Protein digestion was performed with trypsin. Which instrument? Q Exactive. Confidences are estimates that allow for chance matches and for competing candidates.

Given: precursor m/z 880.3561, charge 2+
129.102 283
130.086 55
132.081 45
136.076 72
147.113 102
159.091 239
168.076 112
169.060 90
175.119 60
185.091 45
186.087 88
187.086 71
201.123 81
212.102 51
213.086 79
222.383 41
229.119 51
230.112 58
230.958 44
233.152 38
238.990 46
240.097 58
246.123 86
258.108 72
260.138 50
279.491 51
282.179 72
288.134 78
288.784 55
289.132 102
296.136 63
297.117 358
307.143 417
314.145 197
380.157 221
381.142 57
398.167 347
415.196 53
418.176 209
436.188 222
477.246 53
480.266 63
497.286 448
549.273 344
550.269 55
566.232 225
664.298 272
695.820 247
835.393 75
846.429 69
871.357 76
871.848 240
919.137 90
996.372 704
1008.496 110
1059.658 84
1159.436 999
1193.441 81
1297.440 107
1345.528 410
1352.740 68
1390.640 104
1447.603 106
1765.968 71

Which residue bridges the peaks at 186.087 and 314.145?
They sit 128.058 apart, and that matches glutamine (Q) (residue mass 128.059).

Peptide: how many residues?
Residues: 14.

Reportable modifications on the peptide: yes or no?
Yes, the following: carbamidomethylation on C9 and carbamidomethylation on C13.

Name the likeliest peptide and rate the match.
QGQTWYDGC[Carbamidomethyl]DLEC[Carbamidomethyl]K
Reliability: near certain
Competing matches: none found

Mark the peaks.
129.10 is y1-H2O, 130.09 is y1-NH3, 136.08 is imm(Y), 147.11 is y1, 159.09 is imm(W), 168.08 is b2-H2O, 169.06 is b2-NH3, 186.09 is b2, 201.12 is int(DL-CO), 212.10 is int(QT-H2O), 229.12 is int(DL), 230.11 is int(QT), 260.14 is int(TW-CO), 288.13 is int(TW), 289.13 is y2-H2O, 296.14 is b3-H2O, 297.12 is b3-NH3, 307.14 is y2, 314.15 is b3, 398.17 is b4-NH3, 415.20 is b4, 418.18 is y3-H2O, 436.19 is y3, 549.27 is y4, 664.30 is y5, 871.36 is precursor-H2O^2, 871.85 is precursor-NH3^2, 996.37 is y8, 1159.44 is y9, 1193.44 is b10-H2O, 1345.53 is y10